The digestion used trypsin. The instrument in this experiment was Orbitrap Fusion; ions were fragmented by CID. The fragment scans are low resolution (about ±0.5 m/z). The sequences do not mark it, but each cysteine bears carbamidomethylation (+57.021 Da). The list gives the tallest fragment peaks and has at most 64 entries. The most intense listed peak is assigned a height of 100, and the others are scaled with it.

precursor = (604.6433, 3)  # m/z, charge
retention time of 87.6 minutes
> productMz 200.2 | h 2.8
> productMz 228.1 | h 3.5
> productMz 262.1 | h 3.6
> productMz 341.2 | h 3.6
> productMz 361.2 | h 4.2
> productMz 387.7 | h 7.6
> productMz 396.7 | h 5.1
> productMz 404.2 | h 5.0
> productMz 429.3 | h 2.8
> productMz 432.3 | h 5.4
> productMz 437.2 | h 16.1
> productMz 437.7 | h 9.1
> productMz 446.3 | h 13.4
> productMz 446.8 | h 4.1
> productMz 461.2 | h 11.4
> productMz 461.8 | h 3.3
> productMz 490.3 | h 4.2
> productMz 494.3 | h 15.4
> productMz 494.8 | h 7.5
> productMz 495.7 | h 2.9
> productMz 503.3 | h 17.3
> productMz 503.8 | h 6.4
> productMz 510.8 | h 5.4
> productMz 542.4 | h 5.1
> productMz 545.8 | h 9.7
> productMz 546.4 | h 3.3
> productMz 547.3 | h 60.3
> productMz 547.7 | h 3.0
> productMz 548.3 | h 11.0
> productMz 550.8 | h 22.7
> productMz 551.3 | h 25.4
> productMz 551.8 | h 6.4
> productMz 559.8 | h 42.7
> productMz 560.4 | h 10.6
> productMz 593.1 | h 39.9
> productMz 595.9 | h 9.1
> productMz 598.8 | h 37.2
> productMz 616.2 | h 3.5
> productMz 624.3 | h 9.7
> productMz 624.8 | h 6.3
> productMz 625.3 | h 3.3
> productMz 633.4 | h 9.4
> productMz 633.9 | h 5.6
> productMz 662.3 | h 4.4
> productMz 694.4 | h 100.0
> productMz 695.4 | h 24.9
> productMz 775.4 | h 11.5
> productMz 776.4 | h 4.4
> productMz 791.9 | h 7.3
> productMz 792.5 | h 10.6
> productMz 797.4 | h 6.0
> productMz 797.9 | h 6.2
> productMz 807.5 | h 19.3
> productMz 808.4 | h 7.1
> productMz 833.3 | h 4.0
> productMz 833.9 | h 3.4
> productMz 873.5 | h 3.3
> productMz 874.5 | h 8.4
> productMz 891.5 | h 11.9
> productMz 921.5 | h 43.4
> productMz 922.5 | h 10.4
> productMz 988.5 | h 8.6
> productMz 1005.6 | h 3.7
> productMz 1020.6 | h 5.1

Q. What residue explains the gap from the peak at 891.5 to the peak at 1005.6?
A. Observed 114.1, residue mass 114.0, matched to asparagine (N).

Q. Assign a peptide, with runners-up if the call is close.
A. QTPHGGTLVNLFGEVDK (almost certain)

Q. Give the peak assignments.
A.
262.1	y2 +DK
361.2	y3 +V
490.3	y4 +E
547.3	y5 +G
694.4	y6 +F
807.5	y7 +L
921.5	y8 +N
461.2	y8^2+
1020.6	y9 +V
510.8	y9^2+
791.9	y15^2+
792.5	b8
396.7	b8^2+
891.5	b9 +V
1005.6	b10 +N
559.8	b11^2+ +L
633.4	b12^2+ +F
873.5	b9-H2O
874.5	b9-NH3
437.2	b9-H2O^2+
988.5	b10-NH3
494.3	b10-H2O^2+
550.8	b11-H2O^2+
624.3	b12-H2O^2+
446.3	b9^2+ or b4-H2O
503.3	b10^2+ or b5-H2O
598.8	prec-H2O^3+
695.4	y6 M+1
808.4	y7 M+1
922.5	y8 M+1

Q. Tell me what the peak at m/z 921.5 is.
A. The ion y8 accounts for m/z 921.5: the last 8 residues (NLFGEVDK), charge 1+.

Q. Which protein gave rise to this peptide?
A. sulfate adenylyltransferase (AB1Y20_018687, A0AB34JS56), residues 37 to 53.

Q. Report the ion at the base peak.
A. m/z 694.4 is labelled y6, which refers to the last 6 residues (FGEVDK), charge 1+.